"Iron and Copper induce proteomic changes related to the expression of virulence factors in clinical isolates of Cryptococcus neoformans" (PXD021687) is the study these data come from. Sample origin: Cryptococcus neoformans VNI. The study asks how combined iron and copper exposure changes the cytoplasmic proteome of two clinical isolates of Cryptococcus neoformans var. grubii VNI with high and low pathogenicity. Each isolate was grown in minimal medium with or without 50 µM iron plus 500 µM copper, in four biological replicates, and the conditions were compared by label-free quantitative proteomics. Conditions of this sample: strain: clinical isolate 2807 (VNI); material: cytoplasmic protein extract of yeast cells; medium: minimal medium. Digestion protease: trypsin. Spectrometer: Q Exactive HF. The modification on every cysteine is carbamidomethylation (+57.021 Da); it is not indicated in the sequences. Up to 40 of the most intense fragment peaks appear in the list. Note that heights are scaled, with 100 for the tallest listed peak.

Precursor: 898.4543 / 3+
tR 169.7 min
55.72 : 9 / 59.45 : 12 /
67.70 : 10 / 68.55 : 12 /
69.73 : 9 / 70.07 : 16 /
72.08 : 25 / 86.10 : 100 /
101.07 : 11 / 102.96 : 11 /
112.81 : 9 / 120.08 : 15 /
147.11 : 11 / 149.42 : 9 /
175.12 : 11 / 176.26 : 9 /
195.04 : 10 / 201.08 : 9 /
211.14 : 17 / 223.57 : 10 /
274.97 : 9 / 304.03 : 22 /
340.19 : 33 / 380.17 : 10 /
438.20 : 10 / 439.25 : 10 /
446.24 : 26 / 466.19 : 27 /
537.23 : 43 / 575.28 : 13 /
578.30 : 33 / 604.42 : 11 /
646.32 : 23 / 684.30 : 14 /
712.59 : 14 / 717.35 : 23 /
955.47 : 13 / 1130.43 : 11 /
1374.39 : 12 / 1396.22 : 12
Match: GFIQEIELNHDLEPLEVAAEEAAR
Conf.: high
Molecular formula: C118H185N31O41; Mass error: +2.5 ppm; Backbone bonds with an ion: 6 of 23; Organism: Cryptococcus neoformans; Measured neutral mass: 2692.341 Da
Interpreted peaks:
175.12  y1
646.32  y6
717.35  y7
578.30  y11 2+
446.24  b4
575.28  b5
211.14  internal PL
340.19  internal LEP
70.07  imm(P)
72.08  imm(V)
86.10  imm(L/I)
101.07  imm(Q)
120.08  imm(F)